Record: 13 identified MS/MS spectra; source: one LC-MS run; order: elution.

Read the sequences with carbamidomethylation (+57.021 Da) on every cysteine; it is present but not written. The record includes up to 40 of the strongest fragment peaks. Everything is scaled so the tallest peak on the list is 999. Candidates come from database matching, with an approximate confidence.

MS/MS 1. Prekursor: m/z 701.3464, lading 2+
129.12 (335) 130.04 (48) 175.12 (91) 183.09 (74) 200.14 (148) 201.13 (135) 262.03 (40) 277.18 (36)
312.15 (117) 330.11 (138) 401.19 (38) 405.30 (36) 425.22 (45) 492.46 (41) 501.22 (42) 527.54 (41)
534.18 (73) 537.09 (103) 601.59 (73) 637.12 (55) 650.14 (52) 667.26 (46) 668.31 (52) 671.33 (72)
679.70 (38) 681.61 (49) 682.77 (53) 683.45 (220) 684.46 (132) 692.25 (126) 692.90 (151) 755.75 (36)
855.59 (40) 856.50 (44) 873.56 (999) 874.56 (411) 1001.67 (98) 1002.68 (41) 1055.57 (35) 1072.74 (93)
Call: EAEAKPLEETER
P(correct): 99%
Explained intensity: 60% | Species: Toxoplasma gondii
Assignments: y1 175.12; b2-H2O 183.09; b3-H2O 312.15; b3 330.11; b4 401.19; y3 405.30; y4 534.18; y9^2 537.09; y10^2 601.59; y11^2 637.12; prec-H2O^2 692.25; y7-H2O 855.59; y7-NH3 856.50; y7 873.56; y7+i 874.56; y8 1001.67; y8+i 1002.68; y9-NH3 1055.57; y9 1072.74

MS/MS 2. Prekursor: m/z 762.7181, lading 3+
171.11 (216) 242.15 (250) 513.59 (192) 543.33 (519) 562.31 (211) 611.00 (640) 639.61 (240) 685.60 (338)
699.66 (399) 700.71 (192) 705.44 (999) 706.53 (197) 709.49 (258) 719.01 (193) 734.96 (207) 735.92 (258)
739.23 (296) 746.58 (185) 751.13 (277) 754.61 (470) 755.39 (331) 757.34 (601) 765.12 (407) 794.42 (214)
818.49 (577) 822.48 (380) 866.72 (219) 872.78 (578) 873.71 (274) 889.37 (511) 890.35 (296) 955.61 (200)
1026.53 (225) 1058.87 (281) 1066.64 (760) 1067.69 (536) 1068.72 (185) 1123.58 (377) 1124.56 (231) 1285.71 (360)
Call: AVVQRPTLGSGPPHACDSPSPR
P(correct): 90%
Explained intensity: 55% | Species: Toxoplasma gondii
Assignments: b2 171.11; a3 242.15; y5 543.33; y10^2 562.31; y11^2 611.00; y12^2 639.61; b14^2 699.66; b15^2 734.96; y21^3 739.23; y16^2 or y7 818.49; y17^2 866.72; b17^2 872.78; y8 889.37; y8+i 890.35; b19-H2O^2 955.61; y9 1026.53; y20^2 1058.87; b11 1066.64; b11+i 1067.69; y10 1123.58; y10+i 1124.56

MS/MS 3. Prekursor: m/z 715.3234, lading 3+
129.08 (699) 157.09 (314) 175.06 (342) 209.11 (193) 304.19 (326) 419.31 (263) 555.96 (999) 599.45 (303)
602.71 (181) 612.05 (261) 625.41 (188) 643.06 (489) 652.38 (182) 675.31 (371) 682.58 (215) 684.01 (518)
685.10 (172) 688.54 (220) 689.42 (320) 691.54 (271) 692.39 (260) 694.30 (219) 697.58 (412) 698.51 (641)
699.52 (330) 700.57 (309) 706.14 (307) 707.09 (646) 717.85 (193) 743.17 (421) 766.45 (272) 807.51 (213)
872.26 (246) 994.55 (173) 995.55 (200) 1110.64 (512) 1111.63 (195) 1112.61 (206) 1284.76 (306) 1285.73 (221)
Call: GVSSAEETVSSPCSPLHDER
P(correct): 99%
Explained intensity: 51% | Species: Toxoplasma gondii
Assignments: a2 129.08; b2 157.09; y1 175.06; y2 304.19; y3 419.31; y9^2 or y4 555.96; y10^2 599.45; y11^2 643.06; y5-NH3 652.38; y13^2 743.17; y6 766.45; y14^2 807.51; y15^2 872.26; y18^2 994.55; y8-H2O 995.55; y9 1110.64; y9+i 1111.63; y11 1284.76; y11+i 1285.73

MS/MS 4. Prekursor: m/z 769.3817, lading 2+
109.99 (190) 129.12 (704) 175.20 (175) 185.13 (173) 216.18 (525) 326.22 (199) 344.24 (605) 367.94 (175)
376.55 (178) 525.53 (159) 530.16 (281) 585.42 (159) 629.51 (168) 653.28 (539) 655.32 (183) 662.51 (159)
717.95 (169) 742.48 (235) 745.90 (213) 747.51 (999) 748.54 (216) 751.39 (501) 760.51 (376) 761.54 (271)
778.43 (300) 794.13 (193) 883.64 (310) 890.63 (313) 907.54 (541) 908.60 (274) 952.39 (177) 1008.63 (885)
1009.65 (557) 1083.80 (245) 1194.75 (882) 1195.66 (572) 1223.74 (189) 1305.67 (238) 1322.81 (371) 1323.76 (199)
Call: SKQWTCPFSLQR
P(correct): 99%
Explained intensity: 57% | Species: Toxoplasma gondii
Assignments: y1 175.20; b2 216.18; b3-H2O 326.22; b3 344.24; b4 530.16; y6 747.51; y6+i 748.54; prec-H2O^2 760.51; y7 907.54; y7+i 908.60; y8 1008.63; y8+i 1009.65; y9 1194.75; y9+i 1195.66; y10-NH3 1305.67; y10 1322.81; y10+i 1323.76

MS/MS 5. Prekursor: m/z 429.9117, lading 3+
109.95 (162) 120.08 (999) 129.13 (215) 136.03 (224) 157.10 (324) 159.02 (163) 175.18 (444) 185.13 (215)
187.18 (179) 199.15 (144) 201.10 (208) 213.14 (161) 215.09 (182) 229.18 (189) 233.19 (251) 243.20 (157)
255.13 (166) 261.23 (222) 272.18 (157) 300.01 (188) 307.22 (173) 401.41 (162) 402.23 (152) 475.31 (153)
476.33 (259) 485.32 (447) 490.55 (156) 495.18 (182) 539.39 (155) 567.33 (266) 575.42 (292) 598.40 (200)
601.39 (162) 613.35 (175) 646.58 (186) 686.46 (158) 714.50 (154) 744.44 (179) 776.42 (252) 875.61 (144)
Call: LSVLVYHGPFR
P(correct): 98%
Explained intensity: 39% | Species: Toxoplasma gondii
Assignments: imm(H) 109.95; imm(F) 120.08; imm(Y) 136.03; y1-H2O 157.10; y1 175.18; b2 201.10; a3 272.18; y5^2 307.22; y4 476.33; y5 613.35; y6 776.42; y7 875.61

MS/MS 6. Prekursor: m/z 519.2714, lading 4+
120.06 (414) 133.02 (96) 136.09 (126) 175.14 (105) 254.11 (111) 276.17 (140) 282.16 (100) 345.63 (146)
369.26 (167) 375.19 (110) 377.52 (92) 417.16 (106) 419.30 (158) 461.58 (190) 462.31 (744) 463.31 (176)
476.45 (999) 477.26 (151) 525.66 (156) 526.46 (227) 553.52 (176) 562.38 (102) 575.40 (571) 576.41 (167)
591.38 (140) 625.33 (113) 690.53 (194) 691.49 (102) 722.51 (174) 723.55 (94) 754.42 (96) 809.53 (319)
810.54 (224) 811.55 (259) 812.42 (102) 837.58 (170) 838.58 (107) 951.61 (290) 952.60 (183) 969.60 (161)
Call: RPHSIVFNPGCSFLSVTR
P(correct): 99%
Explained intensity: 72% | Species: Toxoplasma gondii
Assignments: imm(F) 120.06; y1 175.14; b2 254.11; y2 276.17; y3 375.19; b7^2 419.30; y4 462.31; y4+i 463.31; b8^2 476.45; b10^2 or y10-H2O^2 553.52; y10^2 562.38; y5 575.40; y5+i 576.41; b5 591.38; b6 690.53; b6+i 691.49; y6 722.51; y6+i 723.55; y7 809.53; b7 837.58; b7+i 838.58; b8 951.61; b8+i 952.60; y8 969.60

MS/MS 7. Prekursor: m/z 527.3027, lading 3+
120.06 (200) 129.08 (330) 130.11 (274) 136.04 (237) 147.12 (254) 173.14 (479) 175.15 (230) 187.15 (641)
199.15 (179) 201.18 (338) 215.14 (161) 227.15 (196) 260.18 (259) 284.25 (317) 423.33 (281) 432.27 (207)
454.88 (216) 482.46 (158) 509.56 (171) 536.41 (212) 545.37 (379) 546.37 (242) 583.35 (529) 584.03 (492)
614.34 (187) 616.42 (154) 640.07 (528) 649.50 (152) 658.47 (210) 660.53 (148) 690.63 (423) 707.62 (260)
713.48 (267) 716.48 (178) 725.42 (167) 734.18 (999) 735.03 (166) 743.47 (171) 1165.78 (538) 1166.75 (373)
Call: LSTISDADKIIYLK
P(correct): 99%
Explained intensity: 54% | Species: Toxoplasma gondii
Assignments: y1-H2O 129.08; imm(Y) 136.04; y1 147.12; a2 173.14; b2 201.18; y2 260.18; b3-H2O 284.25; y3 423.33; y8^2 482.46; y4 536.41; y10^2 583.35; y11^2 640.07; y5 649.50; y12^2 690.63; y13^2 734.18; y10 1165.78; y10+i 1166.75

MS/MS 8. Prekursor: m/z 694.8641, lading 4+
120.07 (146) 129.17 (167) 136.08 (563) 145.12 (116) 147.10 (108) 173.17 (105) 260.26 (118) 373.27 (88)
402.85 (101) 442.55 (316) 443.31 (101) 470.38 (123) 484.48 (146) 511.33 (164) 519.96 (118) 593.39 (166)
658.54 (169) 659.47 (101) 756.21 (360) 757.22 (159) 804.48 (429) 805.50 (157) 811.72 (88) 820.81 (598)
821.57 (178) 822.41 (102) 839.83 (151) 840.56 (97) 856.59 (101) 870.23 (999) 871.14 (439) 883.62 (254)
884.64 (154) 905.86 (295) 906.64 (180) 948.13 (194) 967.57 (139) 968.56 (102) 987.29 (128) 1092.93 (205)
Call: ATYKEPNYAVECRPLTPQAVDLLK
P(correct): 99%
Explained intensity: 76% | Species: Toxoplasma gondii
Assignments: y1-H2O 129.17; imm(Y) 136.08; a2 145.12; y1 147.10; b2 173.17; y2 260.26; y3 373.27; b7^2 402.85; y8^2 442.55; y4-H2O 470.38; b8^2 484.48; b9^2 519.96; b5 593.39; y6 658.54; y13^2 756.21; b7 804.48; b7+i 805.50; y14-H2O^2 811.72; y14^2 820.81; b14^2 840.56; y15^2 870.23; y8 883.62; y8+i 884.64; y16^2 905.86; b8 967.57; b8+i 968.56; y17^2 or b17-H2O^2 987.29; y19^2 1092.93

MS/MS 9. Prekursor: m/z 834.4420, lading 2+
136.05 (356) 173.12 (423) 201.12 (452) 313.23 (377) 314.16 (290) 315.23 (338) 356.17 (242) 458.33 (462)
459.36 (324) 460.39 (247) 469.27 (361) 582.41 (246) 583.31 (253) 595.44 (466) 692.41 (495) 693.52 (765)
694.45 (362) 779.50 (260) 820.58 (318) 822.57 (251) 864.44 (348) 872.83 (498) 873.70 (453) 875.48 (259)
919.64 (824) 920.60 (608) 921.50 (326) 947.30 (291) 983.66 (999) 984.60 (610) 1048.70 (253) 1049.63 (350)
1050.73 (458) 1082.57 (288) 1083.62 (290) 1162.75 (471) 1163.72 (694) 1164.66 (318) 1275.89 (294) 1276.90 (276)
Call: TVASGGLVGM(ox)LATTAFR
P(correct): 90%
Explained intensity: 25% | Species: Toxoplasma gondii
Assignments: a2 173.12; b2 201.12; y5 595.44; y7 779.50; y9 983.66; y9+i 984.60; y10 1082.57; b14 1275.89; b14+i 1276.90

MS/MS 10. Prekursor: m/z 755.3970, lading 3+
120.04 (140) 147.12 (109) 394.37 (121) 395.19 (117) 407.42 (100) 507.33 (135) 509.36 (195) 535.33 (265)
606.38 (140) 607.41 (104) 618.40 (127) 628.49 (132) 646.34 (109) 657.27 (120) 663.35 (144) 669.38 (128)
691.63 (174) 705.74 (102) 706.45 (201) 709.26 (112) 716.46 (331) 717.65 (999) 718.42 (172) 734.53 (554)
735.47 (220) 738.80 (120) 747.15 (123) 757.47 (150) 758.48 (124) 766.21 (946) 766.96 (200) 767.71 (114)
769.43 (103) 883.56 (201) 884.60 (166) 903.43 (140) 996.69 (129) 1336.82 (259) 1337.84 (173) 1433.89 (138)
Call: QPPSGPVAPPPNEINFQVFTK
P(correct): 90%
Explained intensity: 56% | Species: Toxoplasma gondii
Assignments: y1 147.12; b7-NH3 646.34; b7 663.35; b14^2 691.63; b8-H2O 716.46; y12^2 717.65; b8 734.53; b8+i 735.47; y13^2 766.21; y6 769.43; y7 883.56; y8 996.69; y11 1336.82; y11+i 1337.84; y12 1433.89

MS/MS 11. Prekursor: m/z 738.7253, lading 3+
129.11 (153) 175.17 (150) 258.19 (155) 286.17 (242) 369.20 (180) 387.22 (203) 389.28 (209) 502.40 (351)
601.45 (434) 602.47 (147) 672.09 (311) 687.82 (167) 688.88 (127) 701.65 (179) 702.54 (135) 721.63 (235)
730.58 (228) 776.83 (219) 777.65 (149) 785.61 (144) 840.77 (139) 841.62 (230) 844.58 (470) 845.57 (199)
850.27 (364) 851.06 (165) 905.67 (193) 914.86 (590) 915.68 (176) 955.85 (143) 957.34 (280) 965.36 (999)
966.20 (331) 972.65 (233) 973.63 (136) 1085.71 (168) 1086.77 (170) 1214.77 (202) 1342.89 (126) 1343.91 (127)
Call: DGLTEEQVKELQNEVITLR
P(correct): 99%
Explained intensity: 71% | Species: Toxoplasma gondii
Assignments: y1 175.17; a3 258.19; b3 286.17; b4-H2O 369.20; b4 387.22; y3 389.28; y4 502.40; y5 601.45; y5+i 602.47; y11^2 672.09; y12^2 721.63; y6 730.58; y13^2 785.61; y7 844.58; y7+i 845.57; y14^2 850.27; y15-H2O^2 905.67; y15^2 914.86; y16^2 965.36; y8 972.65; y8+i 973.63; y9 1085.71; y10 1214.77; y11 1342.89; y11+i 1343.91

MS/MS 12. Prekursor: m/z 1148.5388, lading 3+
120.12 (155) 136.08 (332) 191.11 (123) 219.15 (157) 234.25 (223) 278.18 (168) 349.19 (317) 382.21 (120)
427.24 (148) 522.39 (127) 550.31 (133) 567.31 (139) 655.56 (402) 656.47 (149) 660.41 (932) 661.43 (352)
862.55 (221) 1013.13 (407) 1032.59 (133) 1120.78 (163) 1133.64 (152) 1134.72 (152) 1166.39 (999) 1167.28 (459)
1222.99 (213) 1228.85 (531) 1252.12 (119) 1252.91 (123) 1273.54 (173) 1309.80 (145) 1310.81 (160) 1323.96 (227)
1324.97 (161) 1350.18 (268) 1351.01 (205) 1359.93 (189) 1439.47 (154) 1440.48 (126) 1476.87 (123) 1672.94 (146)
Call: FAYNACATTLPYTGLWHDEVTGISDPTLDSK
P(correct): 90%
Explained intensity: 58% | Species: Toxoplasma gondii
Assignments: imm(F) 120.12; imm(Y) 136.08; a2 191.11; b2 219.15; y2 234.25; y3 349.19; b3 382.21; b5-NH3 550.31; b5 567.31; y6 660.41; y6+i 661.43; y8 862.55; y10 1032.59; y11 1133.64; y21^2 1166.39; y22^2 1222.99; y23^2 1273.54; y24^2 1323.96; y25-H2O^2 1350.18; y26^2 1439.47; y14 1476.87

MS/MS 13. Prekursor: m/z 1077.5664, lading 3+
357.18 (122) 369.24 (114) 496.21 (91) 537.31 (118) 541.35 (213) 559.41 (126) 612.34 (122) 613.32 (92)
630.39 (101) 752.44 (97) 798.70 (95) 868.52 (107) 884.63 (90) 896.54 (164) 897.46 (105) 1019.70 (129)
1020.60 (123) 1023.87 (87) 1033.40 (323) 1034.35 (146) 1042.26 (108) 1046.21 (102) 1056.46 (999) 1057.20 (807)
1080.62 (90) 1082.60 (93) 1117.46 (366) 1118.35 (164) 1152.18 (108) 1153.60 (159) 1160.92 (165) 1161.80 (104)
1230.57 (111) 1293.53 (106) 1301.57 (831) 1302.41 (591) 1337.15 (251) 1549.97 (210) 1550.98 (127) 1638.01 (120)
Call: SAESLAAPALSPAPLAFSPSVLASVGSGGPHAASR
P(correct): 90%
Explained intensity: 44% | Species: Toxoplasma gondii
Assignments: b4-H2O 357.18; y5 541.35; b6 559.41; b7-H2O 612.34; b7 630.39; y8 752.44; y10 896.54; y10+i 897.46; y22^2 1033.40; y12 1082.60; y24^2 1117.46; y13 1153.60; y25^2 1160.92; y28^2 1301.57; y29^2 or b30-H2O^2 1337.15; y17 1549.97; y17+i 1550.98

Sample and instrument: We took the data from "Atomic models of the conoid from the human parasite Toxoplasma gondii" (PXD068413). The material is from Toxoplasma gondii. The protein sample was treated with trypsin for digestion. Acquisition was done on Orbitrap Eclipse. Expect fragment mass errors of up to 0.5 m/z.